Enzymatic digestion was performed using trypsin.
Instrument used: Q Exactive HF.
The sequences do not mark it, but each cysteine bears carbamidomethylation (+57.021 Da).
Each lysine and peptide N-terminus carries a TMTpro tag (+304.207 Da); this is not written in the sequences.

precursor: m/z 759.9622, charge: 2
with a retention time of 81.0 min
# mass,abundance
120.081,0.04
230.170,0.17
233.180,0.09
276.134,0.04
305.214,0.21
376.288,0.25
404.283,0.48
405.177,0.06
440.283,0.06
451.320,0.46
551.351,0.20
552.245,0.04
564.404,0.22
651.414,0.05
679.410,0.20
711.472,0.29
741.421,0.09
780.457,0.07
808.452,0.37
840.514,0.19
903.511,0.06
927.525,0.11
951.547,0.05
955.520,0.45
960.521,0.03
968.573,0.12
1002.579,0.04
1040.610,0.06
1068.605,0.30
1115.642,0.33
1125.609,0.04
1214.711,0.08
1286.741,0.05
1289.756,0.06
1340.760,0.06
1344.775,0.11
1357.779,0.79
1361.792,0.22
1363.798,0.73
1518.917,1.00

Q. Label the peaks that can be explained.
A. 120.081: F immonium | 276.134: int. FQ | 305.214: intact tag | 376.288: a1 | 404.283: b1 | 405.177: int. FQE | 451.320: y1 | 551.351: b2 | 552.245: int. FQEF | 564.404: y2 | 651.414: a3 | 679.410: b3 | 711.472: y3 | 780.457: a4 | 808.452: b4 | 840.514: y4 | 927.525: a5 | 951.547: y5-NH3 | 955.520: b5 | 968.573: y5 | 1040.610: a6 | 1068.605: b6 | 1115.642: y6 | 1518.917: prec

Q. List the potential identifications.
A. VFQEFIK - very high, 99%

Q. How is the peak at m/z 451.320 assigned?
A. The peak at m/z 451.320 belongs to y1, i.e. the last residue (K), charge 1+.